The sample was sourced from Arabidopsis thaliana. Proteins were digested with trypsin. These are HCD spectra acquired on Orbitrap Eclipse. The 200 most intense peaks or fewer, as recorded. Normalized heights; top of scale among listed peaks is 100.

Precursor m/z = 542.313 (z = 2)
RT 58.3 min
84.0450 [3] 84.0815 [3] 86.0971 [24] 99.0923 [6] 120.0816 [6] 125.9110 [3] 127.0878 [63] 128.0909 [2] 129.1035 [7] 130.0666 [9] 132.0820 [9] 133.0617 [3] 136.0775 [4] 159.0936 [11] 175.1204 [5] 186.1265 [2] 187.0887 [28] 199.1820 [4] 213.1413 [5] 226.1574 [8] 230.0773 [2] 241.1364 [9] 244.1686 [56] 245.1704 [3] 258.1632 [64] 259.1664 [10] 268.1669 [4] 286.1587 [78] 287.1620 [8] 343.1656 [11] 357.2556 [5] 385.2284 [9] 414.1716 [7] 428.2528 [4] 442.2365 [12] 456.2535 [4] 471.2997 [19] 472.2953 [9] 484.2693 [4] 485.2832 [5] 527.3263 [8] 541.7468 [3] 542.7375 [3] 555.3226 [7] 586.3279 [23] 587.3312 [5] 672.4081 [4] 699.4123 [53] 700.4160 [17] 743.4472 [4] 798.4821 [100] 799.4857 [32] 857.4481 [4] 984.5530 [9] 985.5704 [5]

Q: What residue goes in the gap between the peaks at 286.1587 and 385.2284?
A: The residue matching the gap of 99.0697 is valine (V), residue mass 99.0684.

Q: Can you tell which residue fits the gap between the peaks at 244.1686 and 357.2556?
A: Here the gap is 113.0870, a match for leucine or isoleucine (L/I) with its residue mass of 113.0841.

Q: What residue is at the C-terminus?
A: Lysine, K.

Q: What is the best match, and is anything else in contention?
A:
* VWVLDGGLPK [99%]

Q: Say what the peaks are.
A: 244.1686: y(2) | 357.2556: y(3) | 471.2997: y(5) | 586.3279: y(6) | 699.4123: y(7) | 798.4821: y(8) | 286.1587: b(2) | 385.2284: b(3) | 129.1035: y(1)-H2O | 226.1574: y(2)-H2O | 484.2693: y(9)-NH3(2+) | 258.1632: a(2) | 268.1669: internal GLP | 343.1656: internal LDGG | 84.0815: imm K-NH3 | 86.0971: imm L/I | 159.0936: imm W | 245.1704: y(2) isotope | 259.1664: a(2) isotope | 287.1620: b(2) isotope | 587.3312: y(6) isotope | 700.4160: y(7) isotope | 799.4857: y(8) isotope

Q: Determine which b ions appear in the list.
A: b2 and b3.

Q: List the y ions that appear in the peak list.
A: y2, y3, y5, y6, y7 and y8.

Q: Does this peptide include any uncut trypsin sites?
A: Missed sites: 0.